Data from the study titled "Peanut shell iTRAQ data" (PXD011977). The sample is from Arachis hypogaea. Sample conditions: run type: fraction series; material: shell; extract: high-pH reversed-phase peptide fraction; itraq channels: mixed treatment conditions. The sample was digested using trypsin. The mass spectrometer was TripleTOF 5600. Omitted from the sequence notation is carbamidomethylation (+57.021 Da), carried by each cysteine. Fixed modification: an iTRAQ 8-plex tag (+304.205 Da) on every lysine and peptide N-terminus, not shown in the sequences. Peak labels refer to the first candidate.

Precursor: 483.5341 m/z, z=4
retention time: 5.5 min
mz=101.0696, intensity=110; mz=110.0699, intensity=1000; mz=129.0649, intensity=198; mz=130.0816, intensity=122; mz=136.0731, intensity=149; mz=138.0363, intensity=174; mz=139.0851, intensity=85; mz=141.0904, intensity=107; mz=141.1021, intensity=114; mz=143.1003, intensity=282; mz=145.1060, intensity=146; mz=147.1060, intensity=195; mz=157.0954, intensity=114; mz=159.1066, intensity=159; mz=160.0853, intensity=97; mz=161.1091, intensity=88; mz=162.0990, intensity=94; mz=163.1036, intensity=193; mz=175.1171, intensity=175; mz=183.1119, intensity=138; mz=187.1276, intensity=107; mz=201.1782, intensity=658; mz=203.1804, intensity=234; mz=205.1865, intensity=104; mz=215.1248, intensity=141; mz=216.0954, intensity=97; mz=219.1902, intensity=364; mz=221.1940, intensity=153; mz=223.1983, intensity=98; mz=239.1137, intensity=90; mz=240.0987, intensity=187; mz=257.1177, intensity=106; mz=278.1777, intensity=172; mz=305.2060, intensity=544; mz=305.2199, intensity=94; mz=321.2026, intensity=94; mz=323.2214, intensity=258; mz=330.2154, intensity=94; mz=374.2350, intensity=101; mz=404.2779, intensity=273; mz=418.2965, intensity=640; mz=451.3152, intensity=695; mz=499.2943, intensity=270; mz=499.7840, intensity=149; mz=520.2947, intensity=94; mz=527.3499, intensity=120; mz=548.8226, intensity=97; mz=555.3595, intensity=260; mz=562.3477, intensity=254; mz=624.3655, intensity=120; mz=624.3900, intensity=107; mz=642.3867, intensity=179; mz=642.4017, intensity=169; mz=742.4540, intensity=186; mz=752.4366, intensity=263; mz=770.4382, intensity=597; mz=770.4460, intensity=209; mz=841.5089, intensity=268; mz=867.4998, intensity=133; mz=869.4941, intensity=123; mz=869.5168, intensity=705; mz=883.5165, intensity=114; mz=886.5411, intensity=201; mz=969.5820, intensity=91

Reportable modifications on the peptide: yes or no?
Nope.

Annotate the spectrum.
imm(Q) = 101.07 | imm(H) = 110.07 | b2(2+) = 278.18 | b1 = 418.30 | y1 = 451.32 | b6(2+) = 499.29 | b7(2+) = 548.82 | b2 = 555.36 | y2-NH3 = 562.35 | b3-H2O = 624.37 | b3 = 642.39 | a4 = 742.45 | b4-H2O = 752.44 | b4 = 770.45 | b5 = 869.52

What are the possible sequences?
LHSQVQVQQQK
Estimated confidence: 99%

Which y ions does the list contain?
y1.